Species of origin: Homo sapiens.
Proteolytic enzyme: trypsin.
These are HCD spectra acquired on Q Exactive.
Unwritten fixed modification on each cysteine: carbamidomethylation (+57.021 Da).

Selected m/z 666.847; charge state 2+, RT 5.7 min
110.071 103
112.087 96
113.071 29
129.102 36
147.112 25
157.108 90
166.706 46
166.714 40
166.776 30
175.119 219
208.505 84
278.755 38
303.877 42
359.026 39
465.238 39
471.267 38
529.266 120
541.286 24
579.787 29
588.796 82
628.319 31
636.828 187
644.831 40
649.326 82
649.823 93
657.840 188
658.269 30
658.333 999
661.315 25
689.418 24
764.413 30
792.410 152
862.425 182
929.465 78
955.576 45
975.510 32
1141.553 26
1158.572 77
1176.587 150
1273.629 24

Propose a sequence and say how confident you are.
{"RGGSLPSHHQTR": "99%"}

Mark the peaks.
110.071 -> imm. H, 112.087 -> imm. R-NH3, 157.108 -> y1-H2O, 175.119 -> y1, 465.238 -> b9^2, 471.267 -> b5, 529.266 -> b10^2, 541.286 -> y4, 579.787 -> b11^2, 588.796 -> y11^2, 657.840 -> prec-H2O^2, 658.333 -> prec-NH3^2, 661.315 -> y5-NH3, 764.413 -> a8, 792.410 -> b8, 862.425 -> y7, 929.465 -> b9, 975.510 -> y8, 1141.553 -> b11-NH3, 1158.572 -> b11, 1176.587 -> y11

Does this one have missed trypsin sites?
Count: 1. Location: after R1.

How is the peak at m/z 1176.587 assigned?
Identity of m/z 1176.587: y11 - the last 11 residues (GGSLPSHHQTR), charge 1+.